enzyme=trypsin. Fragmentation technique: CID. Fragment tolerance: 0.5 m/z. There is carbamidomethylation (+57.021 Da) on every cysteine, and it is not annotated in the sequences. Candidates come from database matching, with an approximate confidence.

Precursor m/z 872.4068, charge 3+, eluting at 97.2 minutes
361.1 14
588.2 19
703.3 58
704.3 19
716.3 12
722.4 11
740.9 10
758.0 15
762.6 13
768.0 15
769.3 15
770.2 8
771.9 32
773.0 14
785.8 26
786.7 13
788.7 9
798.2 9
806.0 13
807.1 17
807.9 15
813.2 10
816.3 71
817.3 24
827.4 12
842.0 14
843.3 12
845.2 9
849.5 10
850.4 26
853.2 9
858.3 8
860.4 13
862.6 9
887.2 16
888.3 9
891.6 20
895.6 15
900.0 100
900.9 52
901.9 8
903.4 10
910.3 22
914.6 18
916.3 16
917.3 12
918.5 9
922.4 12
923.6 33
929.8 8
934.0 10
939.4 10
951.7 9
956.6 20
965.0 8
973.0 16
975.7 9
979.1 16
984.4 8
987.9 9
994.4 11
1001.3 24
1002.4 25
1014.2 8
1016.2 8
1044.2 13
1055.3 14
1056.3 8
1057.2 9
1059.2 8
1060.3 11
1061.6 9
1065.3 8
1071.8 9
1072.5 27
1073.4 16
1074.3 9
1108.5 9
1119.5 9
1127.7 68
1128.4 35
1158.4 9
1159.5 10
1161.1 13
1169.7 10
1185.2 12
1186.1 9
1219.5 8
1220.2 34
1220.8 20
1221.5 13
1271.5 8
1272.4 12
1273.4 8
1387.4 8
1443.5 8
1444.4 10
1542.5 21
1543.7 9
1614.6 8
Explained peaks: 361.1 is y3+ | 588.2 is y5+ | 703.3 is y6+ | 816.3 is y7+ | 887.2 is y8+ | 1001.3 is y9+ | 1072.5 is y10+ | 785.8 is y15++ | 923.6 is y17++ | 1169.7 is y21++ | 769.3 is b6+ | 916.3 is b7+ | 1044.2 is b8+ | 1158.4 is b9+ | 1271.5 is b10+ | 1443.5 is b12+ | 722.4 is b12++ | 1542.5 is b13+ | 771.9 is b13++ | 900.0 is b16++ | 956.6 is b17++ | 1014.2 is b18++ | 1127.7 is b20++ | 1185.2 is b21++ | 1220.2 is b22++ | 984.4 is y9-NH3+ | 1055.3 is y10-NH3+ | 798.2 is y7-H2O+ or b14-H2O++ | 704.3 is y6+ isotope | 770.2 is b6+ isotope | 817.3 is y7+ isotope | 888.3 is y8+ isotope | 917.3 is b7+ isotope | 1056.3 is y10-NH3+ isotope | 1073.4 is y10+ isotope | 1543.7 is b13+ isotope
Peptide: IYDDDFFQNLDGVANALDNIDAR via the M+1 peak (90%)
Formula: C114H168N30O41
Calculated monoisotopic mass: 2613.1983 Da
Neutral mass: 2614.199 Da (M+1 peak)
Order not fixed by the main ion series: I1-Y2, D3-F6, D11-G12, N19-I20